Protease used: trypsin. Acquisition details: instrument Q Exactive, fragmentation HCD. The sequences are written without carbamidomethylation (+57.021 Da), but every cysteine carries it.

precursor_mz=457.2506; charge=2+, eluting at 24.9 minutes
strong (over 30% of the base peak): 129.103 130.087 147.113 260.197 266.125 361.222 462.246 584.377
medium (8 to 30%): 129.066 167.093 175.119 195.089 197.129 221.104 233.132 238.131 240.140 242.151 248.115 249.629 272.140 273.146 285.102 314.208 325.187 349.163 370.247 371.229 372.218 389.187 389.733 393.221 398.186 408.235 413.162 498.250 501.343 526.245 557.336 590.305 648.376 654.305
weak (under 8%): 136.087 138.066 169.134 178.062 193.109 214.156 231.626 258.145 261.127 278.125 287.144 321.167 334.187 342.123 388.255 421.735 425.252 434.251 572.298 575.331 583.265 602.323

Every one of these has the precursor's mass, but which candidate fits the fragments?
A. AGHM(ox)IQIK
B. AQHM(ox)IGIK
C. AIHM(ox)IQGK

A, peptide AGHM(ox)IQIK.

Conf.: secure
Fragment assignments: 129.066 = b2; 129.103 = y1-H2O; 130.087 = y1-NH3; 147.113 = y1; 238.131 = a3; 248.115 = b3-H2O; 260.197 = y2; 266.125 = b3; 342.123 = GHM(ox) internal; 349.163 = b4-CH4SO; 361.222 = y6-CH4SO(2+); 370.247 = y3-H2O; 371.229 = y3-NH3; 388.255 = y3; 389.187 = M(ox)IQ internal; 389.733 = y7-CH4SO(2+); 393.221 = y6(2+); 398.186 = HM(ox)I internal; 413.162 = b4; 421.735 = y7(2+); 425.252 = precursor-CH4SO(2+); 462.246 = b5-CH4SO; 498.250 = a5; 501.343 = y4; 526.245 = b5; 584.377 = y5-CH4SO; 590.305 = b6-CH4SO; 648.376 = y5; 654.305 = b6